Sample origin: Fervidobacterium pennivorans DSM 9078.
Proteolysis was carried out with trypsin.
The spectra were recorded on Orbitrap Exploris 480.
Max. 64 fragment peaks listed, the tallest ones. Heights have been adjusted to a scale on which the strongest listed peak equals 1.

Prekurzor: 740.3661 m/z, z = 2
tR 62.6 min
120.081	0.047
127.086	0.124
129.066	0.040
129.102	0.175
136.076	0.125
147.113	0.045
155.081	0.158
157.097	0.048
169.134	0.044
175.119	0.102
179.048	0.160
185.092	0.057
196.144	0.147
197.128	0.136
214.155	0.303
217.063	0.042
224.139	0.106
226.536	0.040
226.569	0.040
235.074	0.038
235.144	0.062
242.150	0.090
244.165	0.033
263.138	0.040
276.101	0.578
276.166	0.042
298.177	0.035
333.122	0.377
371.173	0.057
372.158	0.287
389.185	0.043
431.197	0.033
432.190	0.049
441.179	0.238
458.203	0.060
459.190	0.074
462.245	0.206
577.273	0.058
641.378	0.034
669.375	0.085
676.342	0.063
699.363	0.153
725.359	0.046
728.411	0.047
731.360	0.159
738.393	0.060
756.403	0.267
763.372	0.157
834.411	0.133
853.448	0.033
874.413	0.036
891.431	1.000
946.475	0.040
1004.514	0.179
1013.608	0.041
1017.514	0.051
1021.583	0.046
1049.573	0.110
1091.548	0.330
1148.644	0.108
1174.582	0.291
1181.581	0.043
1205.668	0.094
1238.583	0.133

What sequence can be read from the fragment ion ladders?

The neutral mass is 1478.718 Da for the 2+ precursor at m/z 740.3661.

y series | from C-terminus | start H2O + H+ (19.018):
y1 175.119: +156.101 = R
y2 276.166: +101.047 = T
y3 462.245: +186.079 = W
y4 577.273: +115.028 = D
y5 676.342: +99.069 = V
y6 763.372: +87.030 = S
y7 834.411: +71.039 = A
y8 891.431: +57.020 = G
y9 1004.514: +113.083 = L/I
y10 1091.548: +87.034 = S
y11 1238.583: +147.035 = M(+15.99)
Difference between MH+ and the last y ion: 241.14 = a gap consistent with L/I + Q

In the b series, reading runs from the N-terminus and begins at a proton (1.007):
b2 242.150: +241.143 = a gap consistent with L/I + Q
b3 389.185: +147.035 = M(+15.99)

What the steps support is {241.143}M(ox)SLGASVDWTR; they leave the rest open. I and L are not distinguished.

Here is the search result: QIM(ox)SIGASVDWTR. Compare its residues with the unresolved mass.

Gap 241.143 -> QI (241.143)
The whole peptide comes to 1478.719 Da, against 1478.718 measured.

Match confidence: 0.99
Assigned peaks: 891.431: y8; 1091.548: y10; 214.155: a2; 1174.582: y11-CH4SO; 372.158: b3-NH3; 462.245: y3; 1004.514: y9; 731.360: p-H2O(2+); 763.372: y6; 1238.583: y11; 834.411: y7; 224.139: b2-H2O; 175.119: y1; 242.150: b2; 459.190: b4-NH3; 676.342: y5; 458.203: b4-H2O; 577.273: y4; 371.173: b3-H2O; 389.185: b3; 217.063: int M(ox)S-H2O; 276.166: y2; 129.066: int GA; 235.074: int M(ox)S; 874.413: y8-NH3